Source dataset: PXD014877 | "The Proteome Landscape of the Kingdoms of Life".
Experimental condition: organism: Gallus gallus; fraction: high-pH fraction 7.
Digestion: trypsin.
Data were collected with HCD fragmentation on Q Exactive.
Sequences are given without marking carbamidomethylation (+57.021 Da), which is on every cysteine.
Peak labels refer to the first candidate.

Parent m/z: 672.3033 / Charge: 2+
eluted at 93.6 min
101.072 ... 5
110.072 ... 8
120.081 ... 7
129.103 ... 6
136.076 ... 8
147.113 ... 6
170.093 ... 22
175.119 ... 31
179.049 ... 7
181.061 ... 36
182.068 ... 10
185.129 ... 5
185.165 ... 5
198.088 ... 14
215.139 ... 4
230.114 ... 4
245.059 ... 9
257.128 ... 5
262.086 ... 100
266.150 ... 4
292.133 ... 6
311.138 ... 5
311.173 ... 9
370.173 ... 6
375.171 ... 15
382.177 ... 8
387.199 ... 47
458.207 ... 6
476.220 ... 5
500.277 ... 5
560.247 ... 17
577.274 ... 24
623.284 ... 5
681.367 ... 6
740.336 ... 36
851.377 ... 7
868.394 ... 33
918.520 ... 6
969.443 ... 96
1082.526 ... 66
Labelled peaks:
m/z 175.119: y1
m/z 387.199: y3
m/z 577.274: y4
m/z 740.336: y5
m/z 868.394: y6
m/z 969.443: y7
m/z 1082.526: y8
m/z 262.086: b2
m/z 375.171: b3
m/z 476.220: b4
m/z 370.173: y3-NH3
m/z 560.247: y4-NH3
m/z 851.377: y6-NH3
m/z 198.088: b2-CH4SO
m/z 245.059: b2-NH3
m/z 311.173: b3-CH4SO
m/z 458.207: b4-H2O
m/z 215.139: internal IT
m/z 230.114: internal TQ
m/z 101.072: imm. Q
m/z 136.076: imm. Y
Putative peptide: NM[Oxidation]ITQYW[Trp->Kynurenin]PDR (0.90)
Error: -4.1 ppm | Intensity explained: 77% | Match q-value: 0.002 | Residues the ladder does not order: N1-M2, P8-D9